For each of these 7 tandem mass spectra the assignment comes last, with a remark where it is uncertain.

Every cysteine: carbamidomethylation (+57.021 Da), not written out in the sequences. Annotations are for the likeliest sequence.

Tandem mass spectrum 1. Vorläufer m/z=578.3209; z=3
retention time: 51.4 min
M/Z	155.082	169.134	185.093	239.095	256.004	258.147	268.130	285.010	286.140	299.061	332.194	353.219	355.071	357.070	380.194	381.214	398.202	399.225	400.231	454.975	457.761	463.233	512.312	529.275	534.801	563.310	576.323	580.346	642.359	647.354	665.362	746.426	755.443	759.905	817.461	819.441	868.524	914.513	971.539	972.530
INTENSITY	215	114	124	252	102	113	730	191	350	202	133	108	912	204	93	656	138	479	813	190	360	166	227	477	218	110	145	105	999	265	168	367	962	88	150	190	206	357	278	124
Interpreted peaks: 169.13 a2 | 258.15 y2-NH3 | 332.19 y3 | 380.19 b5-H2O | 398.20 b5 | 457.76 y9 2+ | 463.23 y4 | 534.80 y11 2+ | 563.31 y12 2+ | 576.32 y5 | 647.35 b8-H2O | 665.36 b8 | 746.43 y7 | 759.91 y17-H2O 2+ | 817.46 y8 | 819.44 b10 | 914.51 y9 | 971.54 y10
Rank 1: PVGSGPLGPGPAGLLMGQK - 0.99
Intensity explained: 29% | From protein: Krueppel-like factor 15 (KLF15, Q9UIH9)

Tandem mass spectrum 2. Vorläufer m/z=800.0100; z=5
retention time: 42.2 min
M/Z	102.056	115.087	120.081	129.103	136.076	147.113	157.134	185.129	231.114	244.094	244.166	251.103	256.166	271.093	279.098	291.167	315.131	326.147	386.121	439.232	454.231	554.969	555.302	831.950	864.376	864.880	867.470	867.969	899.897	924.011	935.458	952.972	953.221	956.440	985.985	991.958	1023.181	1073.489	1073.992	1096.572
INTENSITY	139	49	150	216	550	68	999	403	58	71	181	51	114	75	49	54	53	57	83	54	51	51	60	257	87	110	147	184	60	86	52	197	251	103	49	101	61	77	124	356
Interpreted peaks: 102.06 immonium E | 120.08 immonium F | 129.10 y1-H2O | 136.08 immonium Y | 147.11 y1 | 244.09 internal-DAG | 256.17 internal-IAA | 291.17 y3 | 315.13 internal-ANE | 326.15 internal-PNN | 439.23 internal-PNNL | 454.23 y4 | 554.97 y15 3+ | 555.30 y15 3+ M+1 | 831.95 y15 2+ | 867.47 y16 2+ | 867.97 y16 2+ M+1 | 924.01 y17 2+ | 1096.57 y10
Rank 1: [+42.0106]-AIAANEADAVTLDAGLVYDAYLAPNNLKPVVAEFYGSK - 0.60; else another sequence or form - 0.40

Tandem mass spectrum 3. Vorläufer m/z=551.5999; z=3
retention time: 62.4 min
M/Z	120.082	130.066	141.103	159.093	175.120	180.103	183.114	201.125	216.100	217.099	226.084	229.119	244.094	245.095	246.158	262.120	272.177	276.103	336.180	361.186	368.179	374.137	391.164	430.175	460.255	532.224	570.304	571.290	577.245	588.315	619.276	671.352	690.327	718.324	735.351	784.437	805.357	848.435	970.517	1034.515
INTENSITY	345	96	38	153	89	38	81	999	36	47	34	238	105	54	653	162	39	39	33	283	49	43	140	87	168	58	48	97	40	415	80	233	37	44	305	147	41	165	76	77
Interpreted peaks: 120.08 immonium F | 159.09 immonium W | 175.12 y1 | 201.13 a2 | 216.10 internal-NE-CO | 226.08 internal-NE-H2O | 229.12 b2 | 244.09 internal-NE | 246.16 y2 | 262.12 internal-FN | 276.10 internal-M[+15.9949]Q | 336.18 y6-CH4SO 2+ | 361.19 y3 | 368.18 y6 2+ | 391.16 internal-FNE | 430.18 internal-NEW | 460.26 y4 | 570.30 y5-H2O | 571.29 y5-NH3 | 577.25 internal-FNEW | 588.32 y5 | 619.28 b5 | 671.35 y6-CH4SO | 718.32 y6-NH3 | 735.35 y6 | 784.44 y7-CH4SO | 805.36 b6 | 848.44 y7 | 970.52 y8-CH4SO | 1034.52 y8
Rank 1: DLFNEWLM[+15.9949]QVDAR - 0.99
Intensity explained: 91% | From protein: Tigger transposable element-derived protein 6 (TIGD6, Q17RP2)

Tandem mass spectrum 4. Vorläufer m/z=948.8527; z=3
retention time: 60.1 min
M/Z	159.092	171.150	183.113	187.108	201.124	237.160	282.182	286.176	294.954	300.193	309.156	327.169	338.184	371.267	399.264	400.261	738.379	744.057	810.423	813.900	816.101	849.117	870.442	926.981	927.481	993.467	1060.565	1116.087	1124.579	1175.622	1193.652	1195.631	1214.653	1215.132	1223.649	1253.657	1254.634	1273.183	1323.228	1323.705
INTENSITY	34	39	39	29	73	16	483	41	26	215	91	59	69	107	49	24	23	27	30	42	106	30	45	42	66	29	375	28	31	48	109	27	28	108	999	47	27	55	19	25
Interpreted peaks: 159.09 immonium W | 183.11 b2-H2O | 187.11 internal-SV | 201.12 b2 | 282.18 b3-H2O | 286.18 internal-SVV | 300.19 b3 | 309.16 internal-PTQ-H2O | 327.17 internal-PTQ | 338.18 y2 | 371.27 a4 | 399.26 b4 | 813.90 y14 2+ | 849.12 y23 3+ | 870.44 y15 2+ | 926.98 y16 2+ | 927.48 y16 2+ M+1 | 1060.57 y19 2+ | 1116.09 y20-NH3 2+ | 1124.58 y20 2+ | 1175.62 y9-H2O | 1193.65 y9 | 1214.65 y22-H2O 2+ | 1215.13 y22-NH3 2+ | 1223.65 y22 2+ | 1273.18 y23 2+
Rank 1: ISVVPTQPGLLLSSSGDGTLRLWEYR - 0.90
Intensity explained: 88% | From protein: tRNA (guanine-N(7)-)-methyltransferase non-catalytic subunit WDR4 (WDR4, P57081)

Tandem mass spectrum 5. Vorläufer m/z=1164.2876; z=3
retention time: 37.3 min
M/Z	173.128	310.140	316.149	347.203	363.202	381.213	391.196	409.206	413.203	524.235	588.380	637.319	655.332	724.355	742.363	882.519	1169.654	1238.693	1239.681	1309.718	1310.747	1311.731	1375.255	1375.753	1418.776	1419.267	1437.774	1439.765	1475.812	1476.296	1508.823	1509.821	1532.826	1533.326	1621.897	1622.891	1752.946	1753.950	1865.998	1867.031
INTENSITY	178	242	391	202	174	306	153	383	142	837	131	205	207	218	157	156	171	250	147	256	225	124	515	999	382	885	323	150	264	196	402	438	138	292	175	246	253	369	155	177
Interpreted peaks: 310.14 b3-H2O | 316.15 internal-TVD | 347.20 y3 | 409.21 b4-H2O | 413.20 internal-PTVD | 524.24 b5-H2O | 588.38 y5 | 637.32 b6-H2O | 655.33 b6 | 724.36 b7-H2O | 742.36 b7 | 882.52 y7 | 1238.69 y10 | 1309.72 y11 | 1375.26 y25 2+ | 1375.75 y25 2+ M+1 | 1418.78 y26 2+ | 1419.27 y26 2+ M+1 | 1437.77 y12 | 1508.82 y13 | 1509.82 y13 M+1 | 1532.83 y28 2+ | 1533.33 y28 2+ M+1 | 1621.90 y14 | 1622.89 y14 M+1 | 1752.95 y15 | 1753.95 y15 M+1 | 1866.00 y16
Rank 1: EPTVDISPDTVGTLSLIMLAQAQEVFFLKATR - 0.90
Intensity explained: 80% | From protein: Programmed cell death 6-interacting protein (PDCD6IP, Q8WUM4)

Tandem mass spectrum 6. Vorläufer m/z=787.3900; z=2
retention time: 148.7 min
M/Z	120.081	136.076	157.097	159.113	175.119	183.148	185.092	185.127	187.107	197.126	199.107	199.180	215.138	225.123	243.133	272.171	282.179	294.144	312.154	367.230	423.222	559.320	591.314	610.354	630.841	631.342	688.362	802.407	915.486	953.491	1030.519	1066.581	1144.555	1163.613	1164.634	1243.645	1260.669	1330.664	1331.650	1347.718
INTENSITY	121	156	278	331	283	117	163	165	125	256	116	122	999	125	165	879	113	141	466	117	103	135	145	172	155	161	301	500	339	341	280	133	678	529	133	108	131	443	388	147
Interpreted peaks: 159.11 internal-SV-CO | 175.12 y1 | 187.11 internal-SV | 215.14 a2 | 225.12 b2-H2O | 243.13 b2 | 272.17 y2 | 312.15 b3-H2O | 559.32 y5 | 688.36 y6 | 802.41 y7 | 915.49 y8 | 1030.52 y9 | 1144.56 y10 | 1243.65 y11 | 1330.66 y12
Rank 1: EISVNDLNESSIPR with an M+1 precursor - 0.85; else another sequence or form - 0.15
Intensity explained: 58% | From protein: Motile sperm domain-containing protein 2 (MOSPD2, Q8NHP6)

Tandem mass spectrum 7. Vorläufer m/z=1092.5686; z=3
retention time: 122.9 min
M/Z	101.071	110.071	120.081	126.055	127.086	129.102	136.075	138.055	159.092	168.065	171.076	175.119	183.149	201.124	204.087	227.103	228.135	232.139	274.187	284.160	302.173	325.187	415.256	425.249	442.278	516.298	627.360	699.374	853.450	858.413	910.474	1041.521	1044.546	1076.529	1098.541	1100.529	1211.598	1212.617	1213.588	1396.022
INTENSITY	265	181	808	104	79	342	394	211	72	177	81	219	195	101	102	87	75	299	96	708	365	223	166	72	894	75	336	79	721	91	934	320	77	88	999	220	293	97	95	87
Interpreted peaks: 101.07 immonium Q | 120.08 immonium F | 171.08 b2-H2O | 175.12 y1 | 227.10 internal-PE | 228.14 internal-IN | 232.14 y2 | 284.16 b3-H2O | 302.17 b3 | 325.19 internal-PIN | 415.26 b4 | 425.25 y4-NH3 | 442.28 y4 | 516.30 b5 | 627.36 y6 | 853.45 y8 | 858.41 b9-H2O | 910.47 y9 | 1041.52 y10 | 1098.54 y11 | 1211.60 y12
Rank 1: STLITDGSTPINLFNTAFGLLGMGPEGQPLGR with an M+1 precursor - 0.80; else STLITDGSTPIN[+0.9840]LFNTAFGLLGMGPEGQPLGR - 0.05; else another sequence or form - 0.15
A deamidated peptide is hard to tell from a heavier isotope of the unmodified one.
From protein: Major vault protein (MVP, Q14764)

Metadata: Biological source: Homo sapiens. Cleavage enzyme: trypsin. MS/MS fragmentation: HCD.